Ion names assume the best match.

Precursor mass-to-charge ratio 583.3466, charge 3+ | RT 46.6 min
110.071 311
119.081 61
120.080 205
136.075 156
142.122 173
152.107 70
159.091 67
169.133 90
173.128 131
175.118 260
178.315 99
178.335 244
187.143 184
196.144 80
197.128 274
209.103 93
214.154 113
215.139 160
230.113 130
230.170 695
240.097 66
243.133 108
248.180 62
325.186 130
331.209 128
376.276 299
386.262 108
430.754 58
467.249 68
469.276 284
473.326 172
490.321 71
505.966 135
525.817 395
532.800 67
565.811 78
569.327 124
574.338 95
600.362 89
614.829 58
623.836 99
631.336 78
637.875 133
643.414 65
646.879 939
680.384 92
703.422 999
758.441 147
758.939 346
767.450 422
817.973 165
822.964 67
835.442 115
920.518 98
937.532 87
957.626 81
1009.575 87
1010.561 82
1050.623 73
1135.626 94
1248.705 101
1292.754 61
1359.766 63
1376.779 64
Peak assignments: 136.08 imm(Y), 175.12 y(1), 187.14 a(2), 197.13 b(2)-H2O, 215.14 b(2), 230.11 internal-TQ, 230.17 whole tag, 243.13 internal-LE, 325.19 b(3)-H2O, 469.28 y(5)^2+, 525.82 y(6)^2+, 600.36 internal-NK[TMT6plex]Q, 637.88 y(8)-H2O^2+, 646.88 y(8)^2+, 703.42 y(9)^2+, 758.44 y(10)-H2O^2+, 758.94 y(10)-NH3^2+, 767.45 y(10)^2+, 817.97 y(11)^2+, 920.52 y(5)-NH3, 937.53 y(5), 1050.62 y(6), 1292.75 y(8)
Rank 1: LTQLELINK[TMT6plex]QYR
Estimated confidence: 0.99
Modifications: a TMT 6/10/11-plex tag on K9 | Molecular formula: C76[13C]4H135N20[15N]O22 | Bonds covered: 7 of 11 | Precursor neutral mass: 1747.018 Da | Stretches of unproven order: E5-L6, N8-Y11

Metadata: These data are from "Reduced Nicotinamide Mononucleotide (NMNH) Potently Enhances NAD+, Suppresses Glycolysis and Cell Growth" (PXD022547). The origin of the sample is Homo sapiens. Conditions of this sample: material: cultured cells. Peptides were generated by digestion with trypsin. Data were collected with HCD fragmentation on Orbitrap Fusion Lumos.